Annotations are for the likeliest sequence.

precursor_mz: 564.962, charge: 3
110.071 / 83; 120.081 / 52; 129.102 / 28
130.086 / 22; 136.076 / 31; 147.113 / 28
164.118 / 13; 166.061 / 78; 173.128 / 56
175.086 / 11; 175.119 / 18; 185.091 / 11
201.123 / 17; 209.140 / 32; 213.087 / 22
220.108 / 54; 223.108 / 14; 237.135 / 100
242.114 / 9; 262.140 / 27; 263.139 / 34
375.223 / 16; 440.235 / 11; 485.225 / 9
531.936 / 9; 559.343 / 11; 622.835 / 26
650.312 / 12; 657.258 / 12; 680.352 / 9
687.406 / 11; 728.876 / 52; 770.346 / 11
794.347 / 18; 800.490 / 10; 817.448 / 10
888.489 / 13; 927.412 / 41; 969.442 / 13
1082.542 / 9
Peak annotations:
- y1 +K, 147.113
- y2 +D, 262.140
- y3 +L, 375.223
- y5 +AL, 559.343
- y6 +Q, 687.406
- y7 +I, 800.490
- y11 2+, 622.835
- y12 2+ +D, 680.352
- y13 2+ +P, 728.876
- y14 3+ +H, 531.936
- b2 +VH, 237.135
- y1-H2O, 129.102
- y1-NH3, 130.086
- a2, 209.140
- PD-CO internal, 185.091
- PD internal, 213.087
- imm(H), 110.071
- imm(Y), 136.076
Leading candidate: VHPDYGSHIQALLDK (0.99)
Chemical formula: C76H117N21O23
Monoisotopic mass: 1691.8631 Da
Cleavages seen: 10 of 14
Source protein: Catalase (CAT, P04040)
Location: 485-499
Measured neutral mass: 1691.864 Da
Residues the ladder does not order: Y5-H8, A11-L12

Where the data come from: The sample was prepared from Homo sapiens. Conditions of this sample: method: Q Exactive, LC-MS/MS. How were the ions fragmented? By HCD.